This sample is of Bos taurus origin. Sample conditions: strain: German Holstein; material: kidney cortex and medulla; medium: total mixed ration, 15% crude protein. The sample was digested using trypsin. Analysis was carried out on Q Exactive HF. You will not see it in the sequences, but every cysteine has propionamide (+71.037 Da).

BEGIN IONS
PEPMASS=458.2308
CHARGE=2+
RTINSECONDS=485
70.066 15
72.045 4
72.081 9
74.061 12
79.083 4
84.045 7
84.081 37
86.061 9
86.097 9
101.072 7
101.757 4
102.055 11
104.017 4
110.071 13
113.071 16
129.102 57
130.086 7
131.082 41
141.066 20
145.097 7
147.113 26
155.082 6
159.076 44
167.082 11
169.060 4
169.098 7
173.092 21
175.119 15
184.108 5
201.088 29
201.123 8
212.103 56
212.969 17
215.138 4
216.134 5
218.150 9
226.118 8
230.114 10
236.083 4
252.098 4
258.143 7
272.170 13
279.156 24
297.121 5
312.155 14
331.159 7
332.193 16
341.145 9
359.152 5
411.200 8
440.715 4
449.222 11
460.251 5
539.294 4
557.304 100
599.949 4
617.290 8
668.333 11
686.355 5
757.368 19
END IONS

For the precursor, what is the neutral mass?
914.447 Da. Working: subtract the proton mass 1.00728 from the m/z, then multiply by 2.

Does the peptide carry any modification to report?
Modifications to report: none.

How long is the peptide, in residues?
Length: 9 residues.

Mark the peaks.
{"147.113": "y1+ +K", "332.193": "y3+ +GQ", "460.251": "y4+ +Q", "557.304": "y5+ +P", "279.156": "y5++", "159.076": "b2+ +GT", "230.114": "b3+ +A", "129.102": "y1-H2O+", "130.086": "y1-NH3+", "258.143": "y2-NH3+", "668.333": "y6-H2O+", "141.066": "b2-H2O+", "212.103": "b3-H2O+", "341.145": "b4-H2O+", "131.082": "a2+", "449.222": "p-H2O++", "145.097": "TA-CO internal", "155.082": "TA-H2O internal", "173.092": "TA internal", "201.088": "AE internal", "226.118": "PQ internal", "411.200": "PQGQ internal", "70.066": "imm P", "74.061": "imm T", "84.045": "imm E-H2O", "84.081": "imm K-NH3", "101.072": "imm Q", "102.055": "imm E"}

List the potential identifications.
GTAEPQGQK (prob. 99%)

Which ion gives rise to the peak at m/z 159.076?
The ion at m/z 159.076 is b2+, corresponding to the first 2 residues (GT), charge 1+.

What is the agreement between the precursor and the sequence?
The calculated value is m/z 458.2302, and the resulting error is +1.4 ppm.